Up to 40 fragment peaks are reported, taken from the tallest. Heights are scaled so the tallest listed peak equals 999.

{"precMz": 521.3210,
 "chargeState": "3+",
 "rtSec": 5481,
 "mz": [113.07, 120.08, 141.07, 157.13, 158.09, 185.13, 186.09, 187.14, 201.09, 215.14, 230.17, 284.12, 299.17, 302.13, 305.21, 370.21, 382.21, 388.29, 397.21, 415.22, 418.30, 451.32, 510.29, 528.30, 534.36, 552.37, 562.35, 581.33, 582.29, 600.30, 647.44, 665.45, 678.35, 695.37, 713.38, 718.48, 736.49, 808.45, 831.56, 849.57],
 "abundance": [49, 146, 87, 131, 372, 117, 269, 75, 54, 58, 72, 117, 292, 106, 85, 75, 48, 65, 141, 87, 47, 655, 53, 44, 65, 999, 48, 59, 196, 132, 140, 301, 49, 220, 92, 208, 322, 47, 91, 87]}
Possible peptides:
* NAIAETIIALTK[TMTpro] | 99%
PTMs: a TMTpro tag on K12 | Elemental formula: C64[13C]7H125N15[15N]2O21 | Monoisotopic mass: 1560.9411 Da | Bond coverage: 9 of 11 | Source protein: RCR-type E3 ubiquitin transferase (Mycbp2, A0A8I6A2N3) | Position in protein: 4384-4395
Ions assigned:
157.13  int AI-CO
158.09  a2
185.13  int AI
186.09  b2
187.14  int TI-CO
201.09  int AE
215.14  int TI
284.12  int AET-H2O
299.17  b3
302.13  int AET
305.21  tag ion
370.21  b4
415.22  int IAET
451.32  y1
534.36  y2-H2O
552.37  y2
582.29  b6-H2O
600.30  b6
647.44  y3-H2O
665.45  y3
695.37  b7-H2O
713.38  b7
718.48  y4-H2O
736.49  y4
808.45  b8-H2O
831.56  y5-H2O
849.57  y5

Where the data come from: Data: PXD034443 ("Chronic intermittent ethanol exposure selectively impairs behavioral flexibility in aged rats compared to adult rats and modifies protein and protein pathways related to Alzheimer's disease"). Material from Rattus norvegicus was analysed. Sample details: material: hippocampus; time: young adult (8 weeks old at start); tmt mix: ethanol gavage and water gavage rats; fraction: 10. Cleaved with trypsin. Note that the instrument was Q Exactive HF.